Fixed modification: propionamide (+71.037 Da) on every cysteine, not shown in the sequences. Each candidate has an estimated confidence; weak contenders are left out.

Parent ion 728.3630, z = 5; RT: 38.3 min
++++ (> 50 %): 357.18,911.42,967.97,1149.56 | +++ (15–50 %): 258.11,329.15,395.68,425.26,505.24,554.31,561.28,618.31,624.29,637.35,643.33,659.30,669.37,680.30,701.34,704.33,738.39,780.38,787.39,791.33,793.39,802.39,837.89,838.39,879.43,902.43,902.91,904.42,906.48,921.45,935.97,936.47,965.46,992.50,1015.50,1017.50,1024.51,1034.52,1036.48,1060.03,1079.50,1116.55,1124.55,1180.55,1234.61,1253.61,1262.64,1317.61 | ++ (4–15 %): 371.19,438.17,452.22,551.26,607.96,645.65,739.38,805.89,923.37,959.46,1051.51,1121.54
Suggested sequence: IDQLEGDHQLIQEALIFDNKHTNYTM(+15.99)EHIR
Certainty: 0.99
Formula: C158H245N45O52S; Calculated mass: 3636.7631 Da; Matched intensity: 74%; Order not shown by the fragments: I1-Q3, L4-Q9, N19-K20, H28-R30
Peak identities: 258.11 [internal QE]; 329.15 [internal QEA]; 357.18 [b3]; 371.19 [internal QLE]; 425.26 [y3]; 438.17 [internal GDHQ]; 505.24 [internal FDNK]; 554.31 [y4]; 607.96 [y14^3]; 637.35 [y5-CH4SO]; 645.65 [y15^3]; 659.30 [y10^2]; 701.34 [y5]; 738.39 [y6-CH4SO]; 780.38 [y12^2]; 787.39 [b14-NH3^2]; 802.39 [y6]; 805.89 [y13-CH4SO^2]; 837.89 [y13^2]; 838.39 [y13^2 13C]; 879.43 [y14-CH4SO^2]; 902.43 [y14-H2O^2]; 902.91 [y14-NH3^2]; 911.42 [y14^2]; 935.97 [y15-CH4SO^2]; 936.47 [y15-CH4SO^2 13C]; 959.46 [y15-NH3^2]; 965.46 [y7]; 967.97 [y15^2]; 992.50 [y16-CH4SO^2]; 1015.50 [y16-H2O^2]; 1024.51 [y16^2]; 1036.48 [b9]; 1051.51 [y17-NH3^2]; 1060.03 [y17^2]; 1079.50 [y8]; 1116.55 [y9-CH4SO]; 1124.55 [y18^2]; 1149.56 [b10]; 1180.55 [y9]; 1253.61 [y10-CH4SO]; 1262.64 [b11]; 1317.61 [y10]

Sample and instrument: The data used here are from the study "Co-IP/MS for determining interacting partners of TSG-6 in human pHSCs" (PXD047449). The sample comes from Homo sapiens. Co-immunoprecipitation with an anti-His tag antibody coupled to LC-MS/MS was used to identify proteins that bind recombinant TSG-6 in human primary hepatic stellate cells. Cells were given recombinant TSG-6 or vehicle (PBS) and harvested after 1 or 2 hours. The sample: material: primary hepatic stellate cells; treatment: vehicle (PBS); time: 1 h; extract: anti-His tag co-immunoprecipitation. Digestion protease: trypsin. Instrument: Orbitrap Fusion; fragmentation: HCD.